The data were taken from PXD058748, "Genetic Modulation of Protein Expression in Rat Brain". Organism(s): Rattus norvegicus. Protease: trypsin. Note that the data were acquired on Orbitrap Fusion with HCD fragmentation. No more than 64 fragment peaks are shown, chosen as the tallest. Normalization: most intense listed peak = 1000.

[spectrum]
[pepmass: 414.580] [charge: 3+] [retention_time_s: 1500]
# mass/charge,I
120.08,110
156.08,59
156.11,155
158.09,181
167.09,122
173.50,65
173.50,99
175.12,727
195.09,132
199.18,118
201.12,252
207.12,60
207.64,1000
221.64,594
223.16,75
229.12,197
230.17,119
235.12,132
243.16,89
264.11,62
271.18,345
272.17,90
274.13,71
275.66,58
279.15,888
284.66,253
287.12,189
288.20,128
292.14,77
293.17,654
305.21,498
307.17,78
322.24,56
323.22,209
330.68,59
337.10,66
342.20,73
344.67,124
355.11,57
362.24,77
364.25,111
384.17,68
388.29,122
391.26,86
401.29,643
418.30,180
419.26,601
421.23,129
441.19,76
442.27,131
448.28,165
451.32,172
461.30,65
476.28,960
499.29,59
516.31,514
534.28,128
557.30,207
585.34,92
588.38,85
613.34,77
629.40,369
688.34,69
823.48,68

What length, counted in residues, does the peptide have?
Peptide length = 8 residues.

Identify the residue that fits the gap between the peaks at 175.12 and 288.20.
A difference of 113.08 is observed; it matches leucine or isoleucine (L/I), residue mass 113.08.

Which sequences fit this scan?
[TMTpro]-NGHIDIIR
Probability correct: 99%
Could also be: none

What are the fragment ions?
m/z 158.09: y1-NH3
m/z 175.12: y1
m/z 271.18: y2-NH3
m/z 288.20: y2
m/z 305.21: intact tag
m/z 307.17: b3(2+)
m/z 342.20: internal IDI
m/z 391.26: a1
m/z 401.29: y3
m/z 419.26: b1
m/z 421.23: b5(2+)
m/z 448.28: a2
m/z 476.28: b2
m/z 499.29: y4-NH3
m/z 516.31: y4
m/z 585.34: a3
m/z 613.34: b3
m/z 629.40: y5
m/z 823.48: y7

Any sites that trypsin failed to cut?
No, none.